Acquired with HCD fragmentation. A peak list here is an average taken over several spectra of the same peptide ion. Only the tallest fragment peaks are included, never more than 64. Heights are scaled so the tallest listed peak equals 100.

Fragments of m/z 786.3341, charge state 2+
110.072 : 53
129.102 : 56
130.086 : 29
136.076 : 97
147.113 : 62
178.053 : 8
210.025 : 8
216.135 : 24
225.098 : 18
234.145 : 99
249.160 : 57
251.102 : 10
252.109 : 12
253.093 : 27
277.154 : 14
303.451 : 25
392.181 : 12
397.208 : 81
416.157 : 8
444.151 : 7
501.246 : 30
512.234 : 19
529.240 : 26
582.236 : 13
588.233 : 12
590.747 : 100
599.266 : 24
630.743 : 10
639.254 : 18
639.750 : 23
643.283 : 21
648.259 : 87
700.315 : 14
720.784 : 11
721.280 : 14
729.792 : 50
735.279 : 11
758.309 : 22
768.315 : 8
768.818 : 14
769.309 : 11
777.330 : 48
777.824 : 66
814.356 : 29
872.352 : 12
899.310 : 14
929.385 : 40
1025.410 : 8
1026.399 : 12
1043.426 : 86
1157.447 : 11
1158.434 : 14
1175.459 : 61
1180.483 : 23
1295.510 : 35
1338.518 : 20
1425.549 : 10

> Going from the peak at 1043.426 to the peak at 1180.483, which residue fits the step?
Between the peaks lies a gap of 137.057, matching histidine (H), for which the residue mass is 137.059.

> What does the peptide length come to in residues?
13 residues in total.

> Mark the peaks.
y1 +K	147.113
y2 +S	234.145
y3 +Y	397.208
y4 +D	512.234
y5 +S	599.266
y6 +T	700.315
y7 +N	814.356
y8 +D	929.385
y9 +N	1043.426
y10 +H	1180.483
y10++	590.747
y11 +D	1295.510
y11++	648.259
y12++ +Y	729.792
b2 +LY	277.154
b3 +D	392.181
b4 +H	529.240
b5 +N	643.283
b6 +D	758.309
b7 +N	872.352
b10 +TSD	1175.459
b10++	588.233
b11 +Y	1338.518
b12 +S	1425.549
y1-H2O	129.102
y1-NH3	130.086
y2-H2O	216.135
y5-NH3	582.236
y9-H2O	1025.410
y9-NH3	1026.399
y11-H2O++	639.254
y11-NH3++	639.750
y12-H2O++	720.784
y12-NH3++	721.280
b10-H2O	1157.447
b10-NH3	1158.434
a2	249.160
a4	501.246
parent-H2O++	777.330
parent-NH3++	777.824
int DH-CO	225.098
int YS	251.102
int HN	252.109
int DH	253.093
int YDH	416.157
H immonium	110.072
Y immonium	136.076

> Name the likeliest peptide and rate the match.
  LYDHNDNTSDYSK: 99%

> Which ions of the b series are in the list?
b2, b3, b4, b5, b6, b7, b10, b11 and b12.

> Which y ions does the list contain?
y1, y2, y3, y4, y5, y6, y7, y8, y9, y10, y11 and y12.

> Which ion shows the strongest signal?
What appears at m/z 590.747 is y10++, namely the last 10 residues (HNDNTSDYSK), charge 2+.